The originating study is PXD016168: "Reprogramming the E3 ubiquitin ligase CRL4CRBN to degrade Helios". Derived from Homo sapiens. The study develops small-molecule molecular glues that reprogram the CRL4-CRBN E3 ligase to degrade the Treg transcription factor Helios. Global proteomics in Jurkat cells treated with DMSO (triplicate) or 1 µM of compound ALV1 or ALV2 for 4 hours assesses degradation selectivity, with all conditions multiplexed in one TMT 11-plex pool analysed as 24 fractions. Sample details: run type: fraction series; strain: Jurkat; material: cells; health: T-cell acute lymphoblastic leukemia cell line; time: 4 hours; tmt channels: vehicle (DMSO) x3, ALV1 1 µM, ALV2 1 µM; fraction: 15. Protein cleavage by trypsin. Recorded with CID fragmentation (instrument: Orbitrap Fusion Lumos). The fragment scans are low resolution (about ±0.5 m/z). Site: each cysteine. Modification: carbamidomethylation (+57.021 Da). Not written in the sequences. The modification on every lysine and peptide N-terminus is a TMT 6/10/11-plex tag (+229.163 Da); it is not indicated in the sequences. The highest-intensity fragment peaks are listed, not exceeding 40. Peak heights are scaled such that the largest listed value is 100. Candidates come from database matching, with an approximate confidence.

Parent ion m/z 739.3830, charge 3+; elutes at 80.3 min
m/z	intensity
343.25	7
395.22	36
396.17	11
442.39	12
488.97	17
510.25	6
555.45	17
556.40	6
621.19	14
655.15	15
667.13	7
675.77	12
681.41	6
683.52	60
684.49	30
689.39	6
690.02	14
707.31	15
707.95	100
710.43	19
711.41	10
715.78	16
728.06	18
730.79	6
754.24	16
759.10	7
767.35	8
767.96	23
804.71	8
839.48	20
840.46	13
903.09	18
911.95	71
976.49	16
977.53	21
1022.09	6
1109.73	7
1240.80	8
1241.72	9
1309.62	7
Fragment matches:
ion	m/z
y3 +GYR	395.22
y4 +D	510.25
y6 +TV	710.43
y7 +E	839.48
y8 +H	976.49
y8++	488.97
y11++ +SNM	655.15
y13++ +PQ	767.35
b1 +L	343.25
b2 +V	442.39
b3 +L	555.45
b4 +Q	683.52
b8	1109.73
b9 +M	1240.80
b9++	621.19
b10++ +H	689.39
b11++ +E	754.24
b12++ +T	804.71
b14++ +VD	911.95
y3 iso1	396.17
b3 iso1	556.40
b4 iso1	684.49
y6 iso1	711.41
y7 iso1	840.46
Suggested sequence: LVLQPQSNMHETVDGYR
Confidence: firm, 99%
Modifications: only the fixed ones; Formula: C93[13C]4H155N26[15N]O30S; Calculated monoisotopic mass: 2215.1258 Da; Matched intensity: 60%; Bonds covered: 12 of 16; Protein match: Exocyst complex component 6 (EXOC6, Q8TAG9)